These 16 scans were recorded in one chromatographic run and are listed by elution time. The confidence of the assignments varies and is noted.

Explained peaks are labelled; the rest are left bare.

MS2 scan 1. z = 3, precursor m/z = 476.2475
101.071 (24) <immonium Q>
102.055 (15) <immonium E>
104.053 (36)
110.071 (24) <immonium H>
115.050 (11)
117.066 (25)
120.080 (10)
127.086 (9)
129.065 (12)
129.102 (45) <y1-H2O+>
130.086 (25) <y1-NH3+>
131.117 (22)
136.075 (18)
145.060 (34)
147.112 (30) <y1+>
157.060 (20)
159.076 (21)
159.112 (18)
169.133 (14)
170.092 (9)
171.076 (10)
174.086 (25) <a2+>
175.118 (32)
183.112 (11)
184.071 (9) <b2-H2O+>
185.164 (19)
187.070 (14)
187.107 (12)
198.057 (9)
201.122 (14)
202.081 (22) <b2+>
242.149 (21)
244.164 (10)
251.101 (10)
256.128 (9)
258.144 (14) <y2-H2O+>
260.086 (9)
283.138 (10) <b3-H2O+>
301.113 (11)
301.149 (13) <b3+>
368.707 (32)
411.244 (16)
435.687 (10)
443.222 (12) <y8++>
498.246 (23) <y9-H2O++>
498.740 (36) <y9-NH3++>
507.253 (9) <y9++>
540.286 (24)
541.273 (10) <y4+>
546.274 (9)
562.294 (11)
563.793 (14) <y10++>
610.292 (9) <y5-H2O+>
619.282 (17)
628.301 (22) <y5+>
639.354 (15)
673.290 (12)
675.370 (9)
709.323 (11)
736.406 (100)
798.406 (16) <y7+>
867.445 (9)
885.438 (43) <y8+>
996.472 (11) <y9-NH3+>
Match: NSVLQSGLSHQEK (prob. 0.99)
Precursor mass error: -0.4 ppm
Protein: AMP deaminase (AMPD3, A0A671TUS2)
Likely interfering peptide: SGDGENMPVEHVR, 3+, precursor 476.22. Ions: b2+ 145.060, y1+ 175.118, b3+ 260.086, y3+ 411.244, y4+ 540.286, y5+ 639.354, y6+ 736.406, y7+ 867.445

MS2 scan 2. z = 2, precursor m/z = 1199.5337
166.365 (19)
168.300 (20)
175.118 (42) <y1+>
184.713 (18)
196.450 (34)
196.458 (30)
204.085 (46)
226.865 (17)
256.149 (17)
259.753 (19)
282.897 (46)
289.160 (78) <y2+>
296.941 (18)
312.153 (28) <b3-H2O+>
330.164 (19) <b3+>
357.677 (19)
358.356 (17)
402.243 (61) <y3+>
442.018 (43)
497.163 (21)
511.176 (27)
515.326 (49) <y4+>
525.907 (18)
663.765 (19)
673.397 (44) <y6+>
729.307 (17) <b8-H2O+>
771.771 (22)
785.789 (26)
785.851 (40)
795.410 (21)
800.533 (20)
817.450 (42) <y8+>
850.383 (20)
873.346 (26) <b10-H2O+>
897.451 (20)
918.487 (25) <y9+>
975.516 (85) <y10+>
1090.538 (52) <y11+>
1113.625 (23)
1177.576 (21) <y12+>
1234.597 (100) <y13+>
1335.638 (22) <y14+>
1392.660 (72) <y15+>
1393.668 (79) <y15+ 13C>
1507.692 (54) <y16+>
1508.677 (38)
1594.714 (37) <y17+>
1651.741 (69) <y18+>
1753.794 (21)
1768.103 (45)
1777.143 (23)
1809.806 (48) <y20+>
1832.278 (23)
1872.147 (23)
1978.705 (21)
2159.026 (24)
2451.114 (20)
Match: VTEGSDGTGSDGTGSDGTGSGTLLNR (prob. 0.99)
Precursor mass error: +0.0 ppm

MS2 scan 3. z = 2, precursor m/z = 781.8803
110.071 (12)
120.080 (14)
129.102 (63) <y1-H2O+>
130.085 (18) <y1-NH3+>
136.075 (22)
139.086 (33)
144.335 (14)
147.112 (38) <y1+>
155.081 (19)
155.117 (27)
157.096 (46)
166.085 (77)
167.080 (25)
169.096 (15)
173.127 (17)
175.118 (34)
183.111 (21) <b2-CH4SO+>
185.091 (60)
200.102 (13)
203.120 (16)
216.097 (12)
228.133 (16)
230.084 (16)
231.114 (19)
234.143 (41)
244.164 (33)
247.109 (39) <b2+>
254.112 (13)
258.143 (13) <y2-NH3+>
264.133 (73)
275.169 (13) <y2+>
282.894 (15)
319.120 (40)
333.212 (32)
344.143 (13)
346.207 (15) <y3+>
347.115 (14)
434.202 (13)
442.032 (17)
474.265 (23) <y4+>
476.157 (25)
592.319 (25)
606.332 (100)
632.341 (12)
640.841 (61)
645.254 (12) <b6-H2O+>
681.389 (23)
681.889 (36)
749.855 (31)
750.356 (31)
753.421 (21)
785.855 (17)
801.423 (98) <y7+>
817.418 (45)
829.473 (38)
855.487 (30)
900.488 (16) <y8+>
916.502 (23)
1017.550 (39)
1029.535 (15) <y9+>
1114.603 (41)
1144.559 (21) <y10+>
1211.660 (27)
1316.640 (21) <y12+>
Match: VM[Oxidation]ATDEVPMVQAQK (prob. 0.99)
Precursor mass error: -1.3 ppm
Protein: Filamin B (FLNB, A0A671XU40)

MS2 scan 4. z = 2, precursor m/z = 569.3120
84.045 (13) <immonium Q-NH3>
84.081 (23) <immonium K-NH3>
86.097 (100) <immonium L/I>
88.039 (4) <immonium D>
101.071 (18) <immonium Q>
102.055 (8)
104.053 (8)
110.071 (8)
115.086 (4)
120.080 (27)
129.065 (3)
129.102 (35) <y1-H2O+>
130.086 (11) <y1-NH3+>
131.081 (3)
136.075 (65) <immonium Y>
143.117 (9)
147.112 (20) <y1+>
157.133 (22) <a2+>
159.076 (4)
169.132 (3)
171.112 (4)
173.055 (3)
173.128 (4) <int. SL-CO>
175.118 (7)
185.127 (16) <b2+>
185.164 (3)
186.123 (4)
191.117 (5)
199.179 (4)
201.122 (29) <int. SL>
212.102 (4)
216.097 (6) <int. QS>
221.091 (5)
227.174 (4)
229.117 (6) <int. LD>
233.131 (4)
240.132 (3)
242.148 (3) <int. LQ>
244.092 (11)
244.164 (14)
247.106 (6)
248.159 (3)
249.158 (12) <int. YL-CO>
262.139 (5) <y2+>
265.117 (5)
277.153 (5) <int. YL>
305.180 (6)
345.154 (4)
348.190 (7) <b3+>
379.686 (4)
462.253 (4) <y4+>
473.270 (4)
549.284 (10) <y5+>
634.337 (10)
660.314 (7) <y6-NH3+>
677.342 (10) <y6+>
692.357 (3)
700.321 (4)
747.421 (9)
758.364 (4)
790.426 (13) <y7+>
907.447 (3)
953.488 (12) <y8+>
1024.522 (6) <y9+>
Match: LAYLQSSLDK (prob. 0.99)
Precursor mass error: +1.5 ppm
Protein: Tyrosine-protein phosphatase non-receptor type 23 (PTPN23, A0A671VJB7)

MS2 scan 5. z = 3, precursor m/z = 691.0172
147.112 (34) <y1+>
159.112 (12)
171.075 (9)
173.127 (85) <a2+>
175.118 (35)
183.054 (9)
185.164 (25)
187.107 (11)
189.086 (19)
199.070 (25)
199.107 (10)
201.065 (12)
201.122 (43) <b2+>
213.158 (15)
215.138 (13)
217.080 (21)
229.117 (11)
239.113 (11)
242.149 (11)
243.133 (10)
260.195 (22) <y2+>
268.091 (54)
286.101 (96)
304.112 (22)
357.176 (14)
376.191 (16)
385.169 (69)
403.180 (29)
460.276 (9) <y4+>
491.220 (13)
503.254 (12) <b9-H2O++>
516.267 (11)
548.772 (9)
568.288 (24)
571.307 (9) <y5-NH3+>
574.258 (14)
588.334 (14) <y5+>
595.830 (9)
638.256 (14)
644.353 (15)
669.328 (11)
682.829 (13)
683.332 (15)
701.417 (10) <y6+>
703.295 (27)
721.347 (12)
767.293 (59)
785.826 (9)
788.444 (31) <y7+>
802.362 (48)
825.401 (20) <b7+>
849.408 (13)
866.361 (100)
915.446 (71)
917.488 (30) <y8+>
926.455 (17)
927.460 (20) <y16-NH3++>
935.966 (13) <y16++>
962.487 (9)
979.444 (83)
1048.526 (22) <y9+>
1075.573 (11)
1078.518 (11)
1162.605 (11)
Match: TVTHKEEPTMESLQAEIK (prob. 0.99)
Precursor mass error: -0.3 ppm
Protein: SH3 domain containing 21 (sh3d21, A0A671XES5)

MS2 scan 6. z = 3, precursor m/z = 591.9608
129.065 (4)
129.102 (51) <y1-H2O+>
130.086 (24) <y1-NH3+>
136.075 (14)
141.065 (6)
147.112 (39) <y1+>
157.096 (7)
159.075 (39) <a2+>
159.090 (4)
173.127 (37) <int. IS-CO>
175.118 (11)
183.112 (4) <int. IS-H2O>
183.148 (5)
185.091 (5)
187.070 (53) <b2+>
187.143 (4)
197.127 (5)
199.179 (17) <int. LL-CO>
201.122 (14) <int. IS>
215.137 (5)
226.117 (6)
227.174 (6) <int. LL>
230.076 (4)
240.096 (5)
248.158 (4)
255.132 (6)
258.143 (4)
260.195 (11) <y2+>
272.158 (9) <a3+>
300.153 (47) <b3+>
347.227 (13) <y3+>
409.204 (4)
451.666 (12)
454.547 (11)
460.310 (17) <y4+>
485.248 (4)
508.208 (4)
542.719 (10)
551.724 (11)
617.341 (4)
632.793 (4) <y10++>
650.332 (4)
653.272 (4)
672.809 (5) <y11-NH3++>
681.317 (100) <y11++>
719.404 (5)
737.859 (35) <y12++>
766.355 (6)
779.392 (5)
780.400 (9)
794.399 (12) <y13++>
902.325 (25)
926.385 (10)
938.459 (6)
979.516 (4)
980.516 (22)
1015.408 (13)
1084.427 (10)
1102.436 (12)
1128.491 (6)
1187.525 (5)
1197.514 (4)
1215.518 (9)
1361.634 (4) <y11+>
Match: DALLPC[Carbamidomethyl]DREEDISIK (prob. 0.99)
Precursor mass error: -0.5 ppm
Protein: Alpha-2-macroglobulin-like (LOC115574604, A0A671U9S6)

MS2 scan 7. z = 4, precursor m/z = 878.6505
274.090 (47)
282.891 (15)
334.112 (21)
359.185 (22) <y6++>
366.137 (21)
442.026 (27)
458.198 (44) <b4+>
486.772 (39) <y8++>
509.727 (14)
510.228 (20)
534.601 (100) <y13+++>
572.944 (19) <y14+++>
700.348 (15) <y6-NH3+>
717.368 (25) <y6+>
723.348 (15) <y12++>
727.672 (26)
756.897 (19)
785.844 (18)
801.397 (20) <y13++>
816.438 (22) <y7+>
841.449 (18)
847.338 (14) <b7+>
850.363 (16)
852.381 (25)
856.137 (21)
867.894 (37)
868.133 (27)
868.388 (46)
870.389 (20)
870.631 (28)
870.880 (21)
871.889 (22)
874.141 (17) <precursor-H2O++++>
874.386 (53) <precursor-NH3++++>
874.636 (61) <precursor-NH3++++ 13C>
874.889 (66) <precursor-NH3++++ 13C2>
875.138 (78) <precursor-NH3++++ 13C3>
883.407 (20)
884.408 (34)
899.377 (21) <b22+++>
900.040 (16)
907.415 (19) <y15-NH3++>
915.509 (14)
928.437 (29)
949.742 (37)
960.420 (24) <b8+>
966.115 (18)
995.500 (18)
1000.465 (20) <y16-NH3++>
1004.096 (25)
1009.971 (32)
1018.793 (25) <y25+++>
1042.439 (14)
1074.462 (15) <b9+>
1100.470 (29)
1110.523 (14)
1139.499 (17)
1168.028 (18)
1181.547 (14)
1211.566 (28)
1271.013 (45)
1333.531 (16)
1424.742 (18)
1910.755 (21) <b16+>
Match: GREDC[Carbamidomethyl]TQINSGNYWNDRPC[Carbamidomethyl]TDRVPSVC[Carbamidomethyl]VR (prob. 0.90)
Precursor mass error: +4.4 ppm
Protein: Galactose-specific lectin nattectin-like (LOC115584950, A0A671U3V0)

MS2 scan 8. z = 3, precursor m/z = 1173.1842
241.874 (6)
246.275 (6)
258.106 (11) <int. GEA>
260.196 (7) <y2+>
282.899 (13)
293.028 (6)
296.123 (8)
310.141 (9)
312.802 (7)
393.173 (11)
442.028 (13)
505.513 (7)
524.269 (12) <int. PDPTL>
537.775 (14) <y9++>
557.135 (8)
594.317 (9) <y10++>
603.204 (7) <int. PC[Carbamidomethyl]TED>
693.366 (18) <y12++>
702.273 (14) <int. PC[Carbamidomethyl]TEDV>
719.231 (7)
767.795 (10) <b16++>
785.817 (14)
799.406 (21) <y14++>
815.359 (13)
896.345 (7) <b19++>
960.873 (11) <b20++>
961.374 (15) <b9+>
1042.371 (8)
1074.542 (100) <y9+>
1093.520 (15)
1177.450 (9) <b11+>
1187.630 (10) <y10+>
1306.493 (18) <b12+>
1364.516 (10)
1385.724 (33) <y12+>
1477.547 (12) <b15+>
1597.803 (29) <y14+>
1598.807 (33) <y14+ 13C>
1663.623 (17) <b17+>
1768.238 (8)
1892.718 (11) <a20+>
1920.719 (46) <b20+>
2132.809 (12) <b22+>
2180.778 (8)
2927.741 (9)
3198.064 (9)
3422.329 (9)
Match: SSEEEGRGESEEGGGGEAGEPDPTLPC[Carbamidomethyl]TEDVILK (prob. 0.90)
Precursor mass error: -0.4 ppm
Protein: GIT ArfGAP 1 (GIT1, A0A671X7Q4)

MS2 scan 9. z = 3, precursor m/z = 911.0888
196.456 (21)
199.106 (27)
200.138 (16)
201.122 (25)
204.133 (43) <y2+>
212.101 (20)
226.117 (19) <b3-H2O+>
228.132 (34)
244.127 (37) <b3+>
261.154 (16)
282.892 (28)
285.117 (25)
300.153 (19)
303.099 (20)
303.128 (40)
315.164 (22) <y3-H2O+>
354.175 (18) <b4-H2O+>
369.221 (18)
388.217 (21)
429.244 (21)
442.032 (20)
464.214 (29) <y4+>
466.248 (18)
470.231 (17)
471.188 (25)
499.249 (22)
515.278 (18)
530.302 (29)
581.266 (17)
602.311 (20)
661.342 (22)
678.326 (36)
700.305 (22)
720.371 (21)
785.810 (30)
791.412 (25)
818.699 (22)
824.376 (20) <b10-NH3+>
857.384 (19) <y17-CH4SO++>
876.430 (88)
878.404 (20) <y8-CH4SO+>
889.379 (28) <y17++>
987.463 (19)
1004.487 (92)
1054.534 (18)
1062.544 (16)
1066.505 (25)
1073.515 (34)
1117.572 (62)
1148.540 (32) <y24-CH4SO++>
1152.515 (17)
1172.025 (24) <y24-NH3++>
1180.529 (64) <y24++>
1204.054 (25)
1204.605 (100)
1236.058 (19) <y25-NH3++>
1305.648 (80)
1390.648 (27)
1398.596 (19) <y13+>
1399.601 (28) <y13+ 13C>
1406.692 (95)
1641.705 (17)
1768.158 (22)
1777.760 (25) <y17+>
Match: SGVQGGGANLIHAGNPSGSQTM[Oxidation]MVMEGK (prob. 0.35); else SGVQGGGANLIHAGNPSGSQTMM[Oxidation]VMEGK (prob. 0.25)
The peaks do not settle the modification site.

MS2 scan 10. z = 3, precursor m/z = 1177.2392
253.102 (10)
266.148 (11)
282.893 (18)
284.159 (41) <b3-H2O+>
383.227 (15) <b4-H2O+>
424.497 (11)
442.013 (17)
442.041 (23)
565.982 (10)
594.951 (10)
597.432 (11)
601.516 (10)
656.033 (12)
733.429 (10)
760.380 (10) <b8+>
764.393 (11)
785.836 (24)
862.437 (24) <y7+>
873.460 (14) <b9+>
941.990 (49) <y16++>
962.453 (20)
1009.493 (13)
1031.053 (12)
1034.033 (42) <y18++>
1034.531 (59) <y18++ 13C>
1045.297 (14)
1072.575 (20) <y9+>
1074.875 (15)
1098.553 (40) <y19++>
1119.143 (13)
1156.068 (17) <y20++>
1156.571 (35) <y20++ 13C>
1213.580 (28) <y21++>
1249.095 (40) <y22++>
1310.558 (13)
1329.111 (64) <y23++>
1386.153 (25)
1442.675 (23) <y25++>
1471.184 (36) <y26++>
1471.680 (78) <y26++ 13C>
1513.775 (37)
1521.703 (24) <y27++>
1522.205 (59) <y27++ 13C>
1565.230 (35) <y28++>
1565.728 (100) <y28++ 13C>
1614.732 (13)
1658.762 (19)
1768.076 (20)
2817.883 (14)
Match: ITSVSTGNLC[Carbamidomethyl]ADDEPSPPRPEAYPIPTQTYPR (prob. 0.90)
Precursor mass error: +3.6 ppm
Protein: Afadin (AFDN, A0A671V565)

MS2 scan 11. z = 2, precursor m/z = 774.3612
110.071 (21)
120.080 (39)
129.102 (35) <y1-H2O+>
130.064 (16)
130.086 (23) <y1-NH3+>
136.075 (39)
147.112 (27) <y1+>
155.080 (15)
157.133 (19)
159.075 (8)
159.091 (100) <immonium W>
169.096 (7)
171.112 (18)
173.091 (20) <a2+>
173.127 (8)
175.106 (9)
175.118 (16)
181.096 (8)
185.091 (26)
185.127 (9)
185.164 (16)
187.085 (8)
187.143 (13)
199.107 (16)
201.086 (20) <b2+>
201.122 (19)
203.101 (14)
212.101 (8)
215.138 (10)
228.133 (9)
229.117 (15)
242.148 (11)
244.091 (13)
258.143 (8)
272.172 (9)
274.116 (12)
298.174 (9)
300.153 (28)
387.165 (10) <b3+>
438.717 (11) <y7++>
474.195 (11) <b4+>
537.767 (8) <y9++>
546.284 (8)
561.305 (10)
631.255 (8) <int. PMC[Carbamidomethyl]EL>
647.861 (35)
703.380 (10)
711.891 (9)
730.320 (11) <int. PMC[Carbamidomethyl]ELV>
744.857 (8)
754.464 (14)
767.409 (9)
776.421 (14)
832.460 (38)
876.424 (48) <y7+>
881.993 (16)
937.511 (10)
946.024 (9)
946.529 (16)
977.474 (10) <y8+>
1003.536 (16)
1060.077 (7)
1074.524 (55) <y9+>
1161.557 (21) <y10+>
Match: AEWSPTPMC[Carbamidomethyl]ELVK (prob. 0.90)
Precursor mass error: -5.3 ppm

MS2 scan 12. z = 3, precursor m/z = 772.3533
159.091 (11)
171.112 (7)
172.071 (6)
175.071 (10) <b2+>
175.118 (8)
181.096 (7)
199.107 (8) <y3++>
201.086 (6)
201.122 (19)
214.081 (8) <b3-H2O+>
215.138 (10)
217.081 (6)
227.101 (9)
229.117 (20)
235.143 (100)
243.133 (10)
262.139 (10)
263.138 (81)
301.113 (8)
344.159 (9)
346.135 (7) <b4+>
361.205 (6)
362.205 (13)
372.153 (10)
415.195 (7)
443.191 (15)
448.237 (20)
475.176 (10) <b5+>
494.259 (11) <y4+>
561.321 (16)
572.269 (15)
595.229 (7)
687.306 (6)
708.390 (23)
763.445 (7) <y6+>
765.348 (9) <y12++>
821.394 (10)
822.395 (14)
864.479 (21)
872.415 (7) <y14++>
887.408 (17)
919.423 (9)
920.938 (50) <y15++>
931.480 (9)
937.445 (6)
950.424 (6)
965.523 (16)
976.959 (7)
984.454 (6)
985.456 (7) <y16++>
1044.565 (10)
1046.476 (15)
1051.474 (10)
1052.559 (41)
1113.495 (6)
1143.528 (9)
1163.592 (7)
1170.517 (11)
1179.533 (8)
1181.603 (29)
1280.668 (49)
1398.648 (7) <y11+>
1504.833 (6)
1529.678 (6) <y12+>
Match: SSGNEPTLMEDEFDRLPSYK (prob. 0.90)
Precursor mass error: -1.8 ppm
Protein: Receptor-type tyrosine-protein phosphatase C (ptprc, A0A671Y4P1)
Likely interfering peptide: YVVESTGVFLSVDK, 2+, precursor 771.91. Ions: y2+ 262.139, b2+ 263.138, y3+ 361.205, b3+ 362.205, y4+ 448.237, y5+ 561.321, y6+ 708.390, y8+ 864.479, y9+ 965.523, y10+ 1052.559, y11+ 1181.603, y12+ 1280.668

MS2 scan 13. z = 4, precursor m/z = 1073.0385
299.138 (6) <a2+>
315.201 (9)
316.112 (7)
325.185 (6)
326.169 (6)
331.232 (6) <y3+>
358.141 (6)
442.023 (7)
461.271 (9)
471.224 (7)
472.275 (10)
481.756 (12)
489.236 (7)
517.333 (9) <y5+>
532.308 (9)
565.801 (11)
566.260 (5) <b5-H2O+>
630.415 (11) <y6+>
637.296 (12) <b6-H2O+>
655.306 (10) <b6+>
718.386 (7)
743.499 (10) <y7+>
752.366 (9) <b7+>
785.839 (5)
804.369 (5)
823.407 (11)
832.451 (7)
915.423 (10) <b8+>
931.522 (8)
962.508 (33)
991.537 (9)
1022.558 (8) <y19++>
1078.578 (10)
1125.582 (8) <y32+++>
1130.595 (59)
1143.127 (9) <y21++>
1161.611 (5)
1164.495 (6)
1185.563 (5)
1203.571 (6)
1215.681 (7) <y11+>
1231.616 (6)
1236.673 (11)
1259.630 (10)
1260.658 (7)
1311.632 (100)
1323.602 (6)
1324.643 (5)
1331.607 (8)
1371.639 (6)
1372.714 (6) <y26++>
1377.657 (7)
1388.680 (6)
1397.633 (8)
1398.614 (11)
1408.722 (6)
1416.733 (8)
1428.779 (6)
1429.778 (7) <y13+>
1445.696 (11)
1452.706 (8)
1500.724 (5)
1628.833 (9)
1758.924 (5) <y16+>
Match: YYGTVAPYPNFNASSDASVLQTAINSKDVEEDVIISVLAK (prob. 0.90)
Precursor mass error: -4.2 ppm
Protein: Annexin (LOC115592787, A0A671XRZ8)

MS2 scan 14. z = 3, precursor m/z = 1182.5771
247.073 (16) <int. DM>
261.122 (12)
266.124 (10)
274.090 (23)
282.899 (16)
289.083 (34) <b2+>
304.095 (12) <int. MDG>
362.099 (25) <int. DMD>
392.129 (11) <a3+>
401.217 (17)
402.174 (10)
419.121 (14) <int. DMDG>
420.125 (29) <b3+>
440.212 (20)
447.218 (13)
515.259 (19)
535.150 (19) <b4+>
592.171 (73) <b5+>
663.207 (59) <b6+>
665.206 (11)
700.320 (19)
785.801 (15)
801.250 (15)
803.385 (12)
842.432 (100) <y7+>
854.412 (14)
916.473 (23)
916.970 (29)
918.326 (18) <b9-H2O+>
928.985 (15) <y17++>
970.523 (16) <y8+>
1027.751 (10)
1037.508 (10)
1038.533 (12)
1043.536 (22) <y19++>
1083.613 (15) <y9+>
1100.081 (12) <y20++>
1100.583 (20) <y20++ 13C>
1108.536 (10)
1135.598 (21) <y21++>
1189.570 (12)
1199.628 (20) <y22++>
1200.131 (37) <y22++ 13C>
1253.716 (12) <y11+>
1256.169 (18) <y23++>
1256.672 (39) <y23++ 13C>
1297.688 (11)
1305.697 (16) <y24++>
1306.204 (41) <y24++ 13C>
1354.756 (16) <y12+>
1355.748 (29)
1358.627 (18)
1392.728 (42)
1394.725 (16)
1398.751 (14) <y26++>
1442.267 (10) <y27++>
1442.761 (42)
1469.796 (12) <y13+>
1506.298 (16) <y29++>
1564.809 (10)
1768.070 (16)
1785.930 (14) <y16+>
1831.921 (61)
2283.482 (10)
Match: [Acetyl]-MDMDGASSVVLQALTQATSQDTAVLKPAEEQLR (prob. 0.90)
Precursor mass error: -8.3 ppm
Protein: Importin-11 (IPO11, A0A671TII7)

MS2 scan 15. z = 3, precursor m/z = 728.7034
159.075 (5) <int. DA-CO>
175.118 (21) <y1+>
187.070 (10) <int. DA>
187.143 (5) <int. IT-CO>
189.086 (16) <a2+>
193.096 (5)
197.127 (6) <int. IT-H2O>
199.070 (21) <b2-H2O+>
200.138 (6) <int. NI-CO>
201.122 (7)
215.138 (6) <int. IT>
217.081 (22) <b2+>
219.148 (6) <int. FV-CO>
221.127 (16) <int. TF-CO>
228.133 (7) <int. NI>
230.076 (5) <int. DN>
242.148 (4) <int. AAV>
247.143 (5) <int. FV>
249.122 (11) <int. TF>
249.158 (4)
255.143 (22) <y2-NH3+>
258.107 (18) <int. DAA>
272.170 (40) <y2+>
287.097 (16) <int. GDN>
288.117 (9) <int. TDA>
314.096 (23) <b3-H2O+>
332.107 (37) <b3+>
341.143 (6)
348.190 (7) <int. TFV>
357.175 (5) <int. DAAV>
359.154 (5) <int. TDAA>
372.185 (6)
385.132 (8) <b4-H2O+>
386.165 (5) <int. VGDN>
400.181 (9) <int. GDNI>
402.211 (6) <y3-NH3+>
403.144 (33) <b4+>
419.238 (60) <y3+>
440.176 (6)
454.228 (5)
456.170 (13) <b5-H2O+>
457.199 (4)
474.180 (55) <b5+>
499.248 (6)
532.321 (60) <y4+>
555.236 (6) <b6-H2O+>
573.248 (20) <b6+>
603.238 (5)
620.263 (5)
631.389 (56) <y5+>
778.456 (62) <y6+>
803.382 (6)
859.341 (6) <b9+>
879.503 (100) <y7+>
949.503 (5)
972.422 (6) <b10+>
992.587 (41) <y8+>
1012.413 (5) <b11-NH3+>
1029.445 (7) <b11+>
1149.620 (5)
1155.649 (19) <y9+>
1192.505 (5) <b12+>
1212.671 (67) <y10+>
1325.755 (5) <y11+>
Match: DTDAAVGDNIGYITFVLFPR (prob. 0.99)
Precursor mass error: -0.7 ppm
Protein: Arp2/3 complex 34 kDa subunit (ARPC2, A0A671WW86)

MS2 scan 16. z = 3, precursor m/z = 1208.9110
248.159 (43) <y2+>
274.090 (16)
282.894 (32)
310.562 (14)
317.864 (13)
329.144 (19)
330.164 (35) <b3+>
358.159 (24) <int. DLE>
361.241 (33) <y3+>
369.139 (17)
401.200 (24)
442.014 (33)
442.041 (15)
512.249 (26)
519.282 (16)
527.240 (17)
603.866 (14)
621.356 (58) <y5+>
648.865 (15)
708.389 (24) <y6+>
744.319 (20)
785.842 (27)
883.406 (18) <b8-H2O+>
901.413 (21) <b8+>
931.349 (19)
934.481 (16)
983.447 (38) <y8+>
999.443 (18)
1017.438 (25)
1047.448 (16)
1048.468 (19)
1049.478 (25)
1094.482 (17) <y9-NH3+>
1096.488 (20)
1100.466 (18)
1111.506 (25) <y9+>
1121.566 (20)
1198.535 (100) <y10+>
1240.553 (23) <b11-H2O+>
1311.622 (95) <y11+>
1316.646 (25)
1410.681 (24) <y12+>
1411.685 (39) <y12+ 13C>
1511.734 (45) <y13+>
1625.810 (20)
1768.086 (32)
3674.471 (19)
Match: TIDLEEAEDEIEDIQQEITVLSQC[Carbamidomethyl]DSPYITK (prob. 0.90)
Precursor mass error: +5.2 ppm
Protein: non-specific serine/threonine protein kinase (stk26, A0A671TNA9)

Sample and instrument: The sample under study is from Sparus aurata. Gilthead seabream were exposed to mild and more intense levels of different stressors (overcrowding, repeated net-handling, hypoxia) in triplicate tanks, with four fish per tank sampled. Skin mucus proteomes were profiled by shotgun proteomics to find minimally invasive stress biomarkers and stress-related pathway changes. Sample details: material: skin mucus; treatment: hypoxia. The digesting enzyme was trypsin. Which instrument? Q Exactive.